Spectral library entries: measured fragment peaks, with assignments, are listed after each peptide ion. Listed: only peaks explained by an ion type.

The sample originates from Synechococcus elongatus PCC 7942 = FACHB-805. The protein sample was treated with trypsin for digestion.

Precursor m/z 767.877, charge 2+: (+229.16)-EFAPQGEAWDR
120.081	9	imm F
158.093	8	y1-NH3
159.092	30	imm W
175.119	100	y1
226.119	13	int(PQ)
230.170	90	tag ion
273.119	11	y2-NH3
331.218	29	a1
359.213	51	b1
412.184	11	int(PQGE)
478.286	16	a2
483.220	8	int(PQGEA)
506.282	49	b2
547.263	30	y4
549.324	15	a3
577.318	63	b3
733.327	8	y6
802.431	9	b5
859.451	9	b6
958.439	45	y8
988.492	17	b7
1029.479	15	y9
1059.529	12	b8
1176.544	32	y10
1360.628	10	b10
Assignment confidence: 0.99